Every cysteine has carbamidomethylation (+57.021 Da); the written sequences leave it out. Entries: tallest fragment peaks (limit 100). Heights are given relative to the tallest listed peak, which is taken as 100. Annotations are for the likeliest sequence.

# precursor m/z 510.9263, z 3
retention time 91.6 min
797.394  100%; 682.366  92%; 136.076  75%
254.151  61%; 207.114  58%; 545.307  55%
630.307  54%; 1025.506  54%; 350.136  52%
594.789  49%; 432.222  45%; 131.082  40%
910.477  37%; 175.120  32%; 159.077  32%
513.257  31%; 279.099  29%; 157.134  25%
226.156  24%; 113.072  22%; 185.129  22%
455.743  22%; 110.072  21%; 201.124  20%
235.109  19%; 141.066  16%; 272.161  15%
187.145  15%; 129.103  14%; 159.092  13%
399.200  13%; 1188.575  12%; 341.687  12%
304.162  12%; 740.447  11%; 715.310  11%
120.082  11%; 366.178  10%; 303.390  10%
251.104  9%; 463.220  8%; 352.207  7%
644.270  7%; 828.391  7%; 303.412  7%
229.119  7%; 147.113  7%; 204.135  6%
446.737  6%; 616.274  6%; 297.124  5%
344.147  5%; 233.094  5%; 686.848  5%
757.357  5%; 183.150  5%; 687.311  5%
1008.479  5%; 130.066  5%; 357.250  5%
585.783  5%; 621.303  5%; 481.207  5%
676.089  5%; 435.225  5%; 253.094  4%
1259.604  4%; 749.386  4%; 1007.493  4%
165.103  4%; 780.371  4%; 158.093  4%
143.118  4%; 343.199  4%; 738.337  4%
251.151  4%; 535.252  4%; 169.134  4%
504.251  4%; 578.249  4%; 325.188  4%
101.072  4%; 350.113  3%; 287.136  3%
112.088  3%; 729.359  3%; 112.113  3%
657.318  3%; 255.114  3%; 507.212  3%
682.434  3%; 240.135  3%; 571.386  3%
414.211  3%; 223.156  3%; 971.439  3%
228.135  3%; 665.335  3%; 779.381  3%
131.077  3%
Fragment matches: 175.12 (y1 +R); 304.16 (y2 +E); 432.22 (y3 +Q); 545.31 (y4 +I); 682.37 (y5 +H); 341.69 (y5²⁺); 797.39 (y6 +D); 399.20 (y6²⁺); 910.48 (y7 +I); 455.74 (y7²⁺); 1025.51 (y8 +D); 513.26 (y8²⁺); 1188.58 (y9 +Y); 594.79 (y9²⁺); 1259.60 (y10 +A); 630.31 (y10²⁺); 686.85 (y11²⁺ +I); 159.08 (b2 +GT); 272.16 (b3 +I); 343.20 (b4 +A); 158.09 (y1-NH3); 287.14 (y2-NH3); 414.21 (y3-H2O); 665.34 (y5-NH3); 779.38 (y6-H2O); 780.37 (y6-NH3); 446.74 (y7-H2O²⁺); 1007.49 (y8-H2O); 1008.48 (y8-NH3); 504.25 (y8-H2O²⁺); 585.78 (y9-H2O²⁺); 621.30 (y10-H2O²⁺); 141.07 (b2-H2O); 254.15 (b3-H2O); 325.19 (b4-H2O); 131.08 (a2); 157.13 (internal IA-CO); 185.13 (internal IA); 201.12 (internal DI-CO); 207.11 (internal AY-CO); 223.16 (internal HI-CO); 229.12 (internal DI); 235.11 (internal AY); 251.10 (internal YD-CO); 251.15 (internal HI); 253.09 (internal DH); 279.10 (internal YD); 344.15 (internal DID); 350.14 (internal AYD); 366.18 (internal IDH); 463.22 (internal IAYD); 481.21 (internal DIDH); 507.21 (internal YDID); 101.07 (immonium Q); 110.07 (immonium H); 112.09 (immonium R-NH3); 136.08 (immonium Y)
Peptide call: GTIAYDIDHIQER (high)
Molecular formula: C66H103N19O23
Monoisotopic mass: 1529.7474 Da
Precursor error: +6.3 ppm
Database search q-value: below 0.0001
Organism: Drosophila melanogaster

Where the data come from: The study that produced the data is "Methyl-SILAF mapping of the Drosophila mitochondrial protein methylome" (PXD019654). Origin (species): Drosophila melanogaster. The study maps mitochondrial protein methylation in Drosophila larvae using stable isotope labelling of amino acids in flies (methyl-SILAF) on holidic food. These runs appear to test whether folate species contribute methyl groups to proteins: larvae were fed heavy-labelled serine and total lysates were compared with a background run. The sample was digested using trypsin. For these spectra the fragmentation method was HCD.